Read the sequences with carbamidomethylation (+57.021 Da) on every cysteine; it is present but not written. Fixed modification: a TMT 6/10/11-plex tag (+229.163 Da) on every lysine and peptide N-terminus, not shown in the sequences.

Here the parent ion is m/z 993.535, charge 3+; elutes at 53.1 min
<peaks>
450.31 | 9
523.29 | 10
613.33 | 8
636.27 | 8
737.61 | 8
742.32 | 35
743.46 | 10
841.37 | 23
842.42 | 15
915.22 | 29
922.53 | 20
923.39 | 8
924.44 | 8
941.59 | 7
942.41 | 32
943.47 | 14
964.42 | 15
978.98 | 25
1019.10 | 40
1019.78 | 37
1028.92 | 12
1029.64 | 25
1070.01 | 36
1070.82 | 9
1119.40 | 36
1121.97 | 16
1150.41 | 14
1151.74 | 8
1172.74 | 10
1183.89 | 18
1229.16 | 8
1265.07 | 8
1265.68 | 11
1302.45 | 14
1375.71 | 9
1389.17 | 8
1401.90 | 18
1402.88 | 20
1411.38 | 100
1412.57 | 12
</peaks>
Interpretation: GYYEVTPPTLVQTQVEGGATLFK with a sodium ion in place of a proton (+21.982 Da) (unlocalised) (probable)
Protein: Asparagine--tRNA ligase, cytoplasmic (NARS1, O43776)
Assignments:
<peaks>
450.31 | 9 = b2+
523.29 | 10 = y2+
613.33 | 8 = b3+
636.27 | 8 = y3+
737.61 | 8 = y4+
742.32 | 35 = b4+
743.46 | 10 = b4+ isotope
841.37 | 23 = b5+
842.42 | 15 = b5+ isotope
915.22 | 29 = ?
922.53 | 20 = y7+
923.39 | 8 = y7+ isotope
924.44 | 8 = ?
941.59 | 7 = ?
942.41 | 32 = b6+
943.47 | 14 = b6+ isotope
964.42 | 15 = ?
978.98 | 25 = ?
1019.10 | 40 = y17++
1019.78 | 37 = ?
1028.92 | 12 = b16++
1029.64 | 25 = ?
1070.01 | 36 = y18++
1070.82 | 9 = ?
1119.40 | 36 = y19++
1121.97 | 16 = b19++
1150.41 | 14 = ?
1151.74 | 8 = ?
1172.74 | 10 = ?
1183.89 | 18 = y20++
1229.16 | 8 = ?
1265.07 | 8 = y21++
1265.68 | 11 = ?
1302.45 | 14 = b22++
1375.71 | 9 = ?
1389.17 | 8 = ?
1401.90 | 18 = ?
1402.88 | 20 = ?
1411.38 | 100 = ?
1412.57 | 12 = ?
</peaks>

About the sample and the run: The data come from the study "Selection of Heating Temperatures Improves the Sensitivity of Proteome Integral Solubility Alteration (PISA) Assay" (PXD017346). The sample is from Homo sapiens. Recorded for this sample: material: cell line lysate. Proteolysis: trypsin. Peptides were fragmented with CID and the spectra were recorded on Orbitrap Fusion. Fragment tolerance: 0.5 m/z.